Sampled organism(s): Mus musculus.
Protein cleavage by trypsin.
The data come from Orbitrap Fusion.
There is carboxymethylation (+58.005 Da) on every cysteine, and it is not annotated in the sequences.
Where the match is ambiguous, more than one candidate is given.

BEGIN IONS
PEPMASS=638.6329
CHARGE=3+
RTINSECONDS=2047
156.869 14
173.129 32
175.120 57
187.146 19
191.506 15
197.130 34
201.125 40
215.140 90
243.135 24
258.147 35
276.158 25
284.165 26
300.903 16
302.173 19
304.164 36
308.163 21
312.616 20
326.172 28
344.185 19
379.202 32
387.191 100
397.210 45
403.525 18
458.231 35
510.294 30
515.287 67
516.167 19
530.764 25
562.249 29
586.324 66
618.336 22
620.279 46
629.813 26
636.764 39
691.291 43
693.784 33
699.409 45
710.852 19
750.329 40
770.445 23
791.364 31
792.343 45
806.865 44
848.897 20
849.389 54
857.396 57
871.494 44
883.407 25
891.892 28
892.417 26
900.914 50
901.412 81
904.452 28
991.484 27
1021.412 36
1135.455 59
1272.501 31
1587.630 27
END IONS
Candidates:
1. LSTLLNHNNDTEEEER [99%]
Intensity explained: 40%
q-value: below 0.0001
Source protein: Nipped-B-like protein (Nipbl, Q6KCD5)
Protein's organism: Mus musculus
Residues the ladder does not order: N9-D10
Matched peaks: [(175.120, "y1"), (304.164, "y2"), (562.249, "y4"), (691.291, "y5"), (792.343, "y6"), (1021.412, "y8"), (1135.455, "y9"), (1272.501, "y10"), (636.764, "y10²⁺"), (693.784, "y11²⁺"), (750.329, "y12²⁺"), (806.865, "y13²⁺"), (857.396, "y14²⁺"), (900.914, "y15²⁺"), (201.125, "b2"), (302.173, "b3"), (891.892, "y15-H2O²⁺"), (284.165, "b3-H2O"), (173.129, "a2"), (901.412, "y15²⁺ 13C")]